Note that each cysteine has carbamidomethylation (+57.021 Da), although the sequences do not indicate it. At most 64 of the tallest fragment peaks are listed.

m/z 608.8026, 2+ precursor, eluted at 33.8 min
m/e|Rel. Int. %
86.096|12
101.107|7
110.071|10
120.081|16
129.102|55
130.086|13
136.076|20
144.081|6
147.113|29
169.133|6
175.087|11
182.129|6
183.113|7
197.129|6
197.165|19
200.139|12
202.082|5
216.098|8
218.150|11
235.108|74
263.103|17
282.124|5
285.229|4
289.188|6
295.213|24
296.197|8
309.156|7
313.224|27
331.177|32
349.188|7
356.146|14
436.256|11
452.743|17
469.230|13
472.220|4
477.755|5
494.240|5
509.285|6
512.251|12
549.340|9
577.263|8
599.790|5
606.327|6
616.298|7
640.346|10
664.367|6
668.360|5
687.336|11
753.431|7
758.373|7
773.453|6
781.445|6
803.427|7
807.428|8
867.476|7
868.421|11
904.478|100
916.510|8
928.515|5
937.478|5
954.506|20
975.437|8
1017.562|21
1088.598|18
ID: DFSNLKYW[+15.9949]K
ID confidence: good, 90%
Mods: oxidation on W8; Monoisotopic mass: 1215.5924 Da; Precursor mass error: -1.5 ppm; Share of listed intensity explained: 43%; Bonds covered: 7 of 8; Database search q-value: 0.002; Precursor neutral mass: 1215.591 Da; Order not fixed by the main ion series: D1-F2
Interpreted peaks:
- imm(L/I), 86.096
- imm(K), 101.107
- imm(F), 120.081
- y1-H2O, 129.102
- y1-NH3, 130.086
- imm(Y), 136.076
- y1, 147.113
- a2, 235.108
- b2, 263.103
- y2-H2O, 331.177
- y2, 349.188
- y7^2+, 477.755
- y3-H2O, 494.240
- y3, 512.251
- b5, 577.263
- y4, 640.346
- y5, 753.431
- y6, 867.476
- b7, 868.421
- y7-NH3, 937.478
- y7, 954.506

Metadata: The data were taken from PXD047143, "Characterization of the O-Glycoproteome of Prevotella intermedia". Biological source: Prevotella intermedia ATCC 25611 = DSM 20706. Sample details: strain: ATCC 25611. The digest was prepared with trypsin. Measurements were performed with Orbitrap Fusion Lumos as the instrument.